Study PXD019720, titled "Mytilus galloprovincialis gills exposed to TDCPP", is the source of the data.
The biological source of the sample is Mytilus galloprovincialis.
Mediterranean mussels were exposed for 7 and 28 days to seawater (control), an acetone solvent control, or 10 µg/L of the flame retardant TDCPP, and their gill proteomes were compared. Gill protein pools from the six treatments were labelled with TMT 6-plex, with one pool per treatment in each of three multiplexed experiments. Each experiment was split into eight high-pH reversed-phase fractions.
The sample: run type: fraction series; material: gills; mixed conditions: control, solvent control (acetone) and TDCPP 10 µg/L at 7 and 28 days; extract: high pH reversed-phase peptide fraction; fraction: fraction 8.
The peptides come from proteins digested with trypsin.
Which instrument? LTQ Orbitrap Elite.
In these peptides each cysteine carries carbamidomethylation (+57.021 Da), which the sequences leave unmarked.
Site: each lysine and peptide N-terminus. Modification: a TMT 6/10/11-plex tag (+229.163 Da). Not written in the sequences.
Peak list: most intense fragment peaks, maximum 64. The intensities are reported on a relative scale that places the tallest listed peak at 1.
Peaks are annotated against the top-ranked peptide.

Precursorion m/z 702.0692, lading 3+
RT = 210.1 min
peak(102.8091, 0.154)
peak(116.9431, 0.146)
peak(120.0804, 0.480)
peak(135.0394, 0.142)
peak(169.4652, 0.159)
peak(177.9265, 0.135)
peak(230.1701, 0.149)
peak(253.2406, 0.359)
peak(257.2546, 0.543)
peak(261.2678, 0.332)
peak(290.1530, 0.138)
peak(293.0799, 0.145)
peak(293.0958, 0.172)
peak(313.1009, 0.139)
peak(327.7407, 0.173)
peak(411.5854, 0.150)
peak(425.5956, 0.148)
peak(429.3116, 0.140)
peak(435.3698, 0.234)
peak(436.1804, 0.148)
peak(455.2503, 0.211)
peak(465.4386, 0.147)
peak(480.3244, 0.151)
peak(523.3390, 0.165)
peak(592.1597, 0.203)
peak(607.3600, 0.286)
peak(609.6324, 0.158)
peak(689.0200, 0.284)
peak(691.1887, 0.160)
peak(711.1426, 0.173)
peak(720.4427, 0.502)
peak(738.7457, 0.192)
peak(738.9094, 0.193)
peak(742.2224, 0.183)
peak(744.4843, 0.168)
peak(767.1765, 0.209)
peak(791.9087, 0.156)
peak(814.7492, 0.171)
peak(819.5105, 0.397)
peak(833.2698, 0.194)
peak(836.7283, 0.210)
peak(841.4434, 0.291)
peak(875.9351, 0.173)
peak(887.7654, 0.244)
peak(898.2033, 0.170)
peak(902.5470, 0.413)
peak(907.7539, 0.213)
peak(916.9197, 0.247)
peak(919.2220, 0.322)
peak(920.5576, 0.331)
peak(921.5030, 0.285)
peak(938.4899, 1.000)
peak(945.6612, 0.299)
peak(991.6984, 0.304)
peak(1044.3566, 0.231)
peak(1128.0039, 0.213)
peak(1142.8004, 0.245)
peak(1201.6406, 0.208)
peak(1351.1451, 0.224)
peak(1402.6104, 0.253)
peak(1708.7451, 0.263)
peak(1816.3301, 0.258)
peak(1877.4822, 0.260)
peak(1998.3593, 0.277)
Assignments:
y2 523.3390
y5 841.4434
y6 938.4899
b3 607.3600
b4 720.4427
b5 819.5105
b6 920.5576
b6-H2O 902.5470
imm F 120.0804
tag ion 230.1701
Sequence: LYTLVTFVPCASFK
Confidence in the match: 0.99
Not ruled out: nothing close
Mods: only the fixed ones; Monoisotopic mass: 2103.1844 Da; Mass error: +0.6 ppm; Share of listed intensity explained: 26%; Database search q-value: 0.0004